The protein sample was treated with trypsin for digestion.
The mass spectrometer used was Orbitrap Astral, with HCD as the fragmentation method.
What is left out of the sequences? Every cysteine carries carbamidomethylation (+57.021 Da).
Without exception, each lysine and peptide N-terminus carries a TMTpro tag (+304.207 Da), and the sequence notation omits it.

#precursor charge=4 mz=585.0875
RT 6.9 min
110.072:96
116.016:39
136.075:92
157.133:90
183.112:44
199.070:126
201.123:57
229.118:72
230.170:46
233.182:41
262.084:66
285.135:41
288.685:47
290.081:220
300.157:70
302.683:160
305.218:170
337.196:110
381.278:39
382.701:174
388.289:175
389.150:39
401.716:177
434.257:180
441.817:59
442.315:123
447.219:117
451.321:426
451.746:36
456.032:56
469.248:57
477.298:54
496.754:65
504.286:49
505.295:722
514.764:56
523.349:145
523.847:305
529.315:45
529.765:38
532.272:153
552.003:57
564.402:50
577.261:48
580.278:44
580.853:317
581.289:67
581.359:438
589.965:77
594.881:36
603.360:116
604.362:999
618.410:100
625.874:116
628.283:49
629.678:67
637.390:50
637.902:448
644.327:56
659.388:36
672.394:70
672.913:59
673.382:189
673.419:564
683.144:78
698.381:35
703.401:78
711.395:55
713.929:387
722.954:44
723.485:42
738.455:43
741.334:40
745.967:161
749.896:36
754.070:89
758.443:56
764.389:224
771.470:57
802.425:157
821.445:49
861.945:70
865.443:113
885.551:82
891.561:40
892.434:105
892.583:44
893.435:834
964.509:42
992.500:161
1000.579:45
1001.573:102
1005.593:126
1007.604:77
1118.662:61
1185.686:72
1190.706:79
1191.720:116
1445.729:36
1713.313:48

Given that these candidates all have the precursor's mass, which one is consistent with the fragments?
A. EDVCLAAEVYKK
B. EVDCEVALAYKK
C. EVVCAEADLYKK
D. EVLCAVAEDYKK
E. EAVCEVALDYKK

EAVCEVALDYKK, labeled E.

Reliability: 0.99
Peaks accounted for:
| m/z | ion |
|---|---|
| 136.075 | imm Y |
| 201.123 | int. EV-CO |
| 229.118 | int. EV |
| 262.084 | int. CE-CO |
| 290.081 | int. CE |
| 300.157 | int. EVA |
| 389.150 | int. VCE |
| 434.257 | b1 |
| 442.315 | y2++ |
| 451.321 | y1 |
| 477.298 | a2 |
| 505.295 | b2 |
| 523.847 | y3++ |
| 581.359 | y4++ |
| 604.362 | b3 |
| 637.902 | y5++ |
| 673.419 | y6++ |
| 711.395 | int. DYK |
| 722.954 | y7++ |
| 764.389 | b4 |
| 865.443 | a5 |
| 893.435 | b5 |
| 964.509 | a6 |
| 992.500 | b6 |